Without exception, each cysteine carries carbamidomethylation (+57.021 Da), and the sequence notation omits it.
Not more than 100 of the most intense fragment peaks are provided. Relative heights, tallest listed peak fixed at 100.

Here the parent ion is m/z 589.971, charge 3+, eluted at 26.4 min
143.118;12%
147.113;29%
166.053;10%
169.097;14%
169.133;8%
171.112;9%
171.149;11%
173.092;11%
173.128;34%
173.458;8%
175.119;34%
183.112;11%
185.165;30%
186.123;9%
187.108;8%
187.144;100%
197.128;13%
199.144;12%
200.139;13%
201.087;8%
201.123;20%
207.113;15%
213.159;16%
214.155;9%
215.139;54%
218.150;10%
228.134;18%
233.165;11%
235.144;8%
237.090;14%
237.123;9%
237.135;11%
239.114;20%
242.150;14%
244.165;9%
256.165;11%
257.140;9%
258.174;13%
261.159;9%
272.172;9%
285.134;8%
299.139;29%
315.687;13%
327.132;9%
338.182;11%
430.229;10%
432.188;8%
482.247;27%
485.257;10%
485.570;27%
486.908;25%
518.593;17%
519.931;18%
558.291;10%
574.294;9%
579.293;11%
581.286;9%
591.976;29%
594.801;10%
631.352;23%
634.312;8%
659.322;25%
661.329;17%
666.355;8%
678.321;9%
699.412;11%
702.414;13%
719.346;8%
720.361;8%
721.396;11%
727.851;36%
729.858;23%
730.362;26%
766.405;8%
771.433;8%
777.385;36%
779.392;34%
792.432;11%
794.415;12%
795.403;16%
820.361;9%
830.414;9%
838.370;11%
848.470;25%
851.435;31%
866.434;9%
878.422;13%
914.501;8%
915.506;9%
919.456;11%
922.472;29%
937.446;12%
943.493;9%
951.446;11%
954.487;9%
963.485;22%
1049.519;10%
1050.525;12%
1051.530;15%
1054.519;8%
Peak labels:
175.119 → y1
258.174 → y4(2+)
315.687 → y5(2+)
594.801 → y10(2+)
659.322 → y11(2+)
727.851 → y12(2+)
485.570 → y12(3+)
777.385 → y13(2+)
518.593 → y13(3+)
215.139 → b2
719.346 → b13(2+)
197.128 → b2-18
187.144 → a2
First choice: TIVHENESIDDALRR
Confidence in the match: confident, 99%
Mods: none
Molecular formula: C73H122N24O27
Intensity explained: 24%
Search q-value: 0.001
Order not shown by the fragments: T1-I2, N6-D10, A12-L13
Probable second peptide in the scan: VGVAGYGTIGQR (2+, m/z 589.32): b3 256.165, y6 631.352, y7 794.415, y8 851.435, y9 922.472

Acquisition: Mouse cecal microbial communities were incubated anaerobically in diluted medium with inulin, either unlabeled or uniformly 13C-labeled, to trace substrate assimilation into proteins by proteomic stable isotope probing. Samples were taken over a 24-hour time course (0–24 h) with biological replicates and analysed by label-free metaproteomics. The protein sample was treated with trypsin for digestion. Instrument: Orbitrap Fusion; fragmentation: HCD.